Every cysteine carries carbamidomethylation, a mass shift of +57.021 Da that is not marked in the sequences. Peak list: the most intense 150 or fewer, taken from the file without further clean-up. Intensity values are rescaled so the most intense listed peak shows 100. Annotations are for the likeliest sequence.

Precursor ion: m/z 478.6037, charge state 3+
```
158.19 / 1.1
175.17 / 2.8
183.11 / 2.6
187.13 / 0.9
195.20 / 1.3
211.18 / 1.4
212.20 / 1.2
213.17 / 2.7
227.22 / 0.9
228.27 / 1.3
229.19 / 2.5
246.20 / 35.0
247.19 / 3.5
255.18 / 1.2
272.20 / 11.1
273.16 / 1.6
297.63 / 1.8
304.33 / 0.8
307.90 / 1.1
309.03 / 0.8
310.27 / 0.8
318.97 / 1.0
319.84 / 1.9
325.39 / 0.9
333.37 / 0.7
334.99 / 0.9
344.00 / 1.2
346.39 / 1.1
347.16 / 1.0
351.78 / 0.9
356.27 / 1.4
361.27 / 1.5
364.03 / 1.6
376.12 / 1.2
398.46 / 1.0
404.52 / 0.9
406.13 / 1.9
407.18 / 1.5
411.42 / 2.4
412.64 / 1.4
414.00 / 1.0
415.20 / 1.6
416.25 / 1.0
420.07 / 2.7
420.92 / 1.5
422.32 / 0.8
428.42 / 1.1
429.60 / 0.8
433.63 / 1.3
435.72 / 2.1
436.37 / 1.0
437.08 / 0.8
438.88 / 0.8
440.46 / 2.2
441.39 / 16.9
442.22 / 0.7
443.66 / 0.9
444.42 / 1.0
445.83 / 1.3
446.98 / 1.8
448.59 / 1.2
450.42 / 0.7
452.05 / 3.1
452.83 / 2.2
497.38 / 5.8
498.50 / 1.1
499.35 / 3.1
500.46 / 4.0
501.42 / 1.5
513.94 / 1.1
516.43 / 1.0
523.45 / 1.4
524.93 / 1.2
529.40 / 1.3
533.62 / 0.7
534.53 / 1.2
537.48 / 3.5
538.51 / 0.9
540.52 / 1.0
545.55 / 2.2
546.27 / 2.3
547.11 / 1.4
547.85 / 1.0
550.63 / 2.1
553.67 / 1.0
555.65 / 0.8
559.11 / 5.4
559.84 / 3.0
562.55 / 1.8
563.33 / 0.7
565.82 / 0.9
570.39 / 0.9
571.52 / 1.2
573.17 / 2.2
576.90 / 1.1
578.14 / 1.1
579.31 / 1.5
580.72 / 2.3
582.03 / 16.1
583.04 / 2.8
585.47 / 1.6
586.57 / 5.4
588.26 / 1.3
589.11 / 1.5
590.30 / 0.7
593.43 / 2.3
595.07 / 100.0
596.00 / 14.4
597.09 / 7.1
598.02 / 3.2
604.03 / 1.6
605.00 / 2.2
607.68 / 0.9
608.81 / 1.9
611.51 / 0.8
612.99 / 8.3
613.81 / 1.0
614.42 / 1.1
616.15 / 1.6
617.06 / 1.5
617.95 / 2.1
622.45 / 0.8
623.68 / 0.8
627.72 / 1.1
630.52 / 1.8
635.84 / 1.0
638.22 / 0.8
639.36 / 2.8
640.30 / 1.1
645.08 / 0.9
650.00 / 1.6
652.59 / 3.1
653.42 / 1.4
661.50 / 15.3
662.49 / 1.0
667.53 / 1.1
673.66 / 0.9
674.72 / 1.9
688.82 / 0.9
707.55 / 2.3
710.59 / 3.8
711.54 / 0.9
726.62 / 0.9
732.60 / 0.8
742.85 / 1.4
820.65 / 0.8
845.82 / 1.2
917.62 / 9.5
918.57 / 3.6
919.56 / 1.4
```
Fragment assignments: 175.17 = y1 +R, 246.20 = y2 +A, 582.03 = y11++, 639.36 = y12++ +D, 272.20 = b2 +RD, 440.46 = b4 +PA, 497.38 = b5 +G, 707.55 = b7 +PL, 917.62 = b9 +PL, 537.48 = b10++ +R, 595.07 = b11++ +D, 229.19 = y2-NH3, 499.35 = y4-H2O, 498.50 = b5 iso1, 918.57 = b9 iso1
Rank 1: RDPAGPLPLRDAR - 99%
Mods: none
Molecular formula: C61H104N22O18
Calculated monoisotopic mass: 1432.7899 Da
Error: -0.4 ppm
Intensity explained: 44%
Bond coverage: 9 of 12
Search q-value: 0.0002
Observed mass: 1432.789 Da

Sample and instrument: Species of origin: Sus scrofa domesticus. Sample conditions: strain: Pietrain; material: ejaculated spermatozoa; health: mature fertile; fraction: gel band 3; extract: SDS extraction, SDS-PAGE in-gel tryptic digest. The digest was prepared with trypsin. The mass spectrometer used was LTQ Orbitrap Velos, with CID as the fragmentation method. Fragments were measured at unit resolution, so match them within 0.5 m/z.